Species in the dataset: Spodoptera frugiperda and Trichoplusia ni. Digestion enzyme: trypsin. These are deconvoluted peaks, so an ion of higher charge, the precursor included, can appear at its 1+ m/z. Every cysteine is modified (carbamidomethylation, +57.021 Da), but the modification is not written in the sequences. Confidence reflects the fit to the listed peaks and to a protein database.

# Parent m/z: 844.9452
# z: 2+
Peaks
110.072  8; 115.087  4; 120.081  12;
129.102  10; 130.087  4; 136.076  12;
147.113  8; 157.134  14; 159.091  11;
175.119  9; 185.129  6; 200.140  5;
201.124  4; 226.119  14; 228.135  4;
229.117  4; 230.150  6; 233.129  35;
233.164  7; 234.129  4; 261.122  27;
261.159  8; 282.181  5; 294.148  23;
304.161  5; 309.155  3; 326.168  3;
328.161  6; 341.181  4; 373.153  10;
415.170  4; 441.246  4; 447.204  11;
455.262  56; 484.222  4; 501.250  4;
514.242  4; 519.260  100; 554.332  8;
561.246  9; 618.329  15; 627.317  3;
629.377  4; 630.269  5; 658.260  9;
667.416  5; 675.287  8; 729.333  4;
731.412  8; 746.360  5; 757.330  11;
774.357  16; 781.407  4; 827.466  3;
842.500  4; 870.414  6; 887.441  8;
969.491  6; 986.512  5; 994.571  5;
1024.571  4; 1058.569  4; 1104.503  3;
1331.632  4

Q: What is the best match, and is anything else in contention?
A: ALPYWNNVIVPQM(ox)K (prob. 0.99)

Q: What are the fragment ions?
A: 147.113 = y1, 294.148 = y2, 519.260 = y4, 618.329 = y5, 731.412 = y6, 1058.569 = y9, 185.129 = b2, 282.181 = b3, 129.102 = y1-H2O, 130.087 = y1-NH3, 230.150 = y2-CH4SO, 455.262 = y4-CH4SO, 501.250 = y4-H2O, 554.332 = y5-CH4SO, 667.416 = y6-CH4SO, 994.571 = y9-CH4SO, 157.134 = a2, 328.161 = int NNV, 373.153 = int PQM(ox), 415.170 = int WNN, 441.246 = int NNVI, 447.204 = int PYW, 514.242 = int WNNV, 561.246 = int PYWN, 675.287 = int PYWNN, 774.357 = int PYWNNV, 136.076 = Imm-Y, 159.091 = Imm-W

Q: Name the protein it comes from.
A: Phosphoglycerate mutase (LOC118274617, A0A9R0DCG6, Spodoptera frugiperda), residues 165 to 178.

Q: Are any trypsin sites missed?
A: Zero.

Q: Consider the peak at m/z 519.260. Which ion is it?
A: Ion: y4. m/z: 519.260. Corresponds to the last 4 residues (PQMK), charge 1+.